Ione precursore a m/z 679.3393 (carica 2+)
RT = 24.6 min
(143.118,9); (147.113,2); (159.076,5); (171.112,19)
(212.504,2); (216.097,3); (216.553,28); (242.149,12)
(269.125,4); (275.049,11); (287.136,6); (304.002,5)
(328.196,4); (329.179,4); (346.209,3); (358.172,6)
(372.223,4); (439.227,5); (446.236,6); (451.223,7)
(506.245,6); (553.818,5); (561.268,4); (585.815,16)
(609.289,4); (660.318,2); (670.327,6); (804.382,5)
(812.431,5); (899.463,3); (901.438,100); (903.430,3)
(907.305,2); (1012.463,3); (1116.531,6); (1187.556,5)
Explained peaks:
y9 901.438
b2 171.112
b3 242.149
a2 143.118
y9++ 451.223
y3-NH3 358.172
y11 1116.531
y2-NH3 287.136
y10-H2O++ 506.245
y4 446.236
precursor-H2O++ 670.327
y12 1187.556
y8 804.382
b5-H2O 439.227
AS internal 159.076
y5 561.268
b4 329.179
y10-NH3 1012.463
SQ internal 216.097
Putative IDs:
#1 AVASQPGSVDAAER, probability 0.99
PTMs: none | Error: +0.5 ppm | Intensity explained: 68% | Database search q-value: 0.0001 | Measured neutral mass: 1356.664 Da | Order not shown by the fragments: A1-V2, G7-V9, A11-R14

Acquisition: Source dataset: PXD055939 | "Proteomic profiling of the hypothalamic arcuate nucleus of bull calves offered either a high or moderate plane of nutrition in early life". Biological source: Bos taurus. Sample conditions: material: hypothalamic arcuate nucleus. Protease for the digest: trypsin. Instrument: Q Exactive HF, HCD.